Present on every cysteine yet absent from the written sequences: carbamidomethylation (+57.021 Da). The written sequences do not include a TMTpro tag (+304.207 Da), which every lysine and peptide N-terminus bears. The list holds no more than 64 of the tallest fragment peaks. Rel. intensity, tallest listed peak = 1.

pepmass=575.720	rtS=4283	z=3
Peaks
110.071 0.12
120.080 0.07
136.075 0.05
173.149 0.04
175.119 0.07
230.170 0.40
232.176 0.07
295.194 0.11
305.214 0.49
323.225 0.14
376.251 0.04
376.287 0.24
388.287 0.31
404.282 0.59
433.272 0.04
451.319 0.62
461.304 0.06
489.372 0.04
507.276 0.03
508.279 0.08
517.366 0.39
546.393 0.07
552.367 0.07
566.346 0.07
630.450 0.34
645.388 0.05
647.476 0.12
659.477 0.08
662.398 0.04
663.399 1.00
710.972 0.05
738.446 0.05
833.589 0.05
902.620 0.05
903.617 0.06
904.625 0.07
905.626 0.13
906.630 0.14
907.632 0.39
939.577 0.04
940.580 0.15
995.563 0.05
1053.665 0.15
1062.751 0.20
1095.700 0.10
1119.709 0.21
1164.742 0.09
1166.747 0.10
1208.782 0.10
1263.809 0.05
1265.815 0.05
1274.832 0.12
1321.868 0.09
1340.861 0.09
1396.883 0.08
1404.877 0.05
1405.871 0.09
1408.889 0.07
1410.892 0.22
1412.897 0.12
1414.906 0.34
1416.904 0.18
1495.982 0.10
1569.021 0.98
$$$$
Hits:
- VILKPDK (confidence 0.99)
Molecular formula: C62[13C]21H144N12[15N]6O19 | Calculated mass: 1724.1382 Da | Explained intensity: 43% | Cleavages seen: 6 of 6 | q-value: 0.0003 | Order not fixed by the main ion series: none
Peak labels: 305.214 whole tag | 376.287 a1 | 404.282 b1 | 451.319 y1 | 489.372 a2 | 517.366 b2 | 566.346 y2 | 630.450 b3 | 645.388 y3-H2O | 659.477 int(ILK) | 663.399 y3 | 1062.751 b4 | 1095.700 y4 | 1208.782 y5 | 1274.832 b6 | 1321.868 y6

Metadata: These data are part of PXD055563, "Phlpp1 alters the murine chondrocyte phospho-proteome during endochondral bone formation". Organism(s): Mus musculus. Conditions of this sample: material: chondrocytes; extract: total protein (unenriched); fraction: 10. Proteolysis: trypsin. Source instrument: Orbitrap Fusion Lumos.